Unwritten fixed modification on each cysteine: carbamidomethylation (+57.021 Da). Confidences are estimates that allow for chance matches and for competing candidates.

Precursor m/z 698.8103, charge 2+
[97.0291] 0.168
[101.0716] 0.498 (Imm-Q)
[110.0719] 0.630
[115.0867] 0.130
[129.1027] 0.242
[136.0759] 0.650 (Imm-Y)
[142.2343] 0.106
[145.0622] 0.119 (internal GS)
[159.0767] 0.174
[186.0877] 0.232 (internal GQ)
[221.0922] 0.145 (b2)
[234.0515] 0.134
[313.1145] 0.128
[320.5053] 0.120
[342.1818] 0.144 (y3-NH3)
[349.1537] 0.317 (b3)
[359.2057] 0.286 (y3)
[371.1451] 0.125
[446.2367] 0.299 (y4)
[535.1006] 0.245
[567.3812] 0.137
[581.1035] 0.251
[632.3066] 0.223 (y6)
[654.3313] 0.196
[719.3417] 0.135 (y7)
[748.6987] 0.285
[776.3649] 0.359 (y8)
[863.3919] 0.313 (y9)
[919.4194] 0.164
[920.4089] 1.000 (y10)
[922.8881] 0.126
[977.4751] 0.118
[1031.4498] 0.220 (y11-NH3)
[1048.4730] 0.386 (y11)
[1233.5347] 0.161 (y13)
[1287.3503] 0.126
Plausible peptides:
- YGQQGSGSGQ(deam)SPSR | 95%
Modified residues: deamidation on Q10; Molecular formula: C55H85N19O24; Monoisotopic mass: 1395.6015 Da; Error: +3.3 ppm; Bonds covered: 10 of 13; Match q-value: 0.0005; Protein match: Hornerin (HRNR, Q86YZ3); Protein's organism: Homo sapiens

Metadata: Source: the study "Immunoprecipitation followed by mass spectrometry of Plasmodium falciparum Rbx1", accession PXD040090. The sample was taken from Plasmodium falciparum 3D7. Experimental condition: treatment: Myc-Trap immunoprecipitation; extract: anti-Myc immunoprecipitate eluate. The peptides result from digestion with trypsin. Acquired on Q Exactive HF with HCD.